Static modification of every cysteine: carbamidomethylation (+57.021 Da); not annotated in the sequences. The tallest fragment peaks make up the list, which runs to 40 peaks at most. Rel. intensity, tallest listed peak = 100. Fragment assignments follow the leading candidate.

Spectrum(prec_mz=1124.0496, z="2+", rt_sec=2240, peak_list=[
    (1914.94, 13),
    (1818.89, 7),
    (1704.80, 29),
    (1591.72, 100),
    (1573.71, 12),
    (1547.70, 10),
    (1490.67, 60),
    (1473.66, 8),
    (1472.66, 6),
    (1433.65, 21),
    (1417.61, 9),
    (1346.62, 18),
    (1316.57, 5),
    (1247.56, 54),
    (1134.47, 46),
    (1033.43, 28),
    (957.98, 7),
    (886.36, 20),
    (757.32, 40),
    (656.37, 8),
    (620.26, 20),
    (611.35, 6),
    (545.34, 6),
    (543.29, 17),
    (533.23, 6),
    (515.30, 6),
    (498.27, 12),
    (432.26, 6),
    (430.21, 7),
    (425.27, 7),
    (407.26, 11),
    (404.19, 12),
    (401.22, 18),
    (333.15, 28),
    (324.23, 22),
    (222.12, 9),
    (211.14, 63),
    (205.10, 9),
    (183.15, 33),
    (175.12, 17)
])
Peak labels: 175.12 (y(1)) | 183.15 (int. PL-CO) | 205.10 (b(2)) | 211.14 (int. PL) | 324.23 (int. PLI) | 333.15 (b(3)) | 404.19 (y(3)) | 425.27 (int. PLIT) | 430.21 (b(4)) | 515.30 (a(5)) | 533.23 (y(4)) | 543.29 (b(5)) | 620.26 (y(5)) | 656.37 (b(6)) | 757.32 (y(6)) | 886.36 (y(7)) | 957.98 (y(17)^2) | 1033.43 (y(8)) | 1134.47 (y(9)) | 1247.56 (y(10)) | 1346.62 (y(11)) | 1433.65 (y(12)) | 1472.66 (y(13)-H2O) | 1473.66 (y(13)-NH3) | 1490.67 (y(13)) | 1573.71 (y(14)-H2O) | 1591.72 (y(14)) | 1704.80 (y(15)) | 1914.94 (y(17))
Proposed peptides:
1) FGQPLITGSVLTFEHSENDR [high, 99%]
Modifications: none | Formula: C99H151N27O33 | Monoisotopic mass: 2246.0968 Da | Error: -5.4 ppm | From protein: Phosphoribosylformylglycinamidine synthase (purL, A5FAQ1) | Location: 333-352 | Protein's organism: Flavobacterium johnsoniae | Measured neutral mass: 2246.085 Da

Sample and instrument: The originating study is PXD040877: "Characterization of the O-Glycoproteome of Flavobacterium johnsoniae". The origin of the sample is Flavobacterium johnsoniae UW101. Recorded for this sample: strain: UW101; material: soluble fraction; extract: SDS-PAGE gel bands, trypsin digest. Proteins were digested with trypsin. The experiment used Orbitrap Fusion Lumos as its mass spectrometer.